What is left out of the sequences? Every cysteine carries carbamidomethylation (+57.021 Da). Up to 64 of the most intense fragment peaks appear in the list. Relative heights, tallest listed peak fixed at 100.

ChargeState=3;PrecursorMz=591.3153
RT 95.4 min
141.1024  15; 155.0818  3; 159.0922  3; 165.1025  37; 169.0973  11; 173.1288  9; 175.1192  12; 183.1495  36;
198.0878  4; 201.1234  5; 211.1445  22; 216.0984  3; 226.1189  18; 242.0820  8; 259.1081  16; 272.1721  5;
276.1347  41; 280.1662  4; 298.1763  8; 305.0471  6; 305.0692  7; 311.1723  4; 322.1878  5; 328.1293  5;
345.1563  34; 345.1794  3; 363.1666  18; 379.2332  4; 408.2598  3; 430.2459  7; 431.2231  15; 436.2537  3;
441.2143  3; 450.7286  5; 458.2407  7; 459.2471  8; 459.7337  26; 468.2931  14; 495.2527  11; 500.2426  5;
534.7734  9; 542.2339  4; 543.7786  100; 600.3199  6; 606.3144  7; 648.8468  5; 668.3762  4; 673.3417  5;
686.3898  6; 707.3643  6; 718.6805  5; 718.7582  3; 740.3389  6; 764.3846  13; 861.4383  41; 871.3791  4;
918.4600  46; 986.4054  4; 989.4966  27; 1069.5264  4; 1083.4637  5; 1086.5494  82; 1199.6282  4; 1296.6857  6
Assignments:
ion	m/z
PA-CO internal	141.1024
GP internal	155.0818
PA internal	169.0973
SL-CO internal	173.1288
y(1)	175.1192
LP-CO internal	183.1495
QS-H2O internal	198.0878
SL internal	201.1234
LP internal	211.1445
QS internal	216.0984
PAG internal	226.1189
b(2)-NH3	259.1081
b(2)	276.1347
SLP-H2O internal	280.1662
SLP internal	298.1763
y(2)	322.1878
b(3)-H2O	345.1563
y(5)-H2O++	345.1794
b(3)	363.1666
PLPA internal	379.2332
y(7)++	431.2231
PLPAG internal	436.2537
y(8)-H2O++	450.7286
b(4)-H2O	458.2407
y(3)	459.2471
y(8)++	459.7337
y(9)++	495.2527
y(10)-H2O++	534.7734
y(10)++	543.7786
y(11)++	600.3199
y(4)	606.3144
y(12)++	648.8468
b(6)-H2O	668.3762
b(6)	686.3898
y(5)	707.3643
y(6)	764.3846
y(7)	861.4383
y(8)	918.4600
y(9)	989.4966
y(10)-NH3	1069.5264
y(10)	1086.5494
y(11)	1199.6282
y(12)	1296.6857
ID: FQSLPLPAGPGTFHFR
P(correct): 99%
Mods: none; Chemical formula: C85H122N22O20; Theoretical neutral mass: 1770.9206 Da; Bond coverage: 14 of 15; From protein: Seizure protein 6 (Sez6, Q7TSK2); Position in protein: 331-346

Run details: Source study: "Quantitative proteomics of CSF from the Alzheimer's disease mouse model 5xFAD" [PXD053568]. The sample analysed here came from Mus musculus. Protein cleavage by trypsin. The instrument was Q Exactive HF, and the fragmentation method was HCD.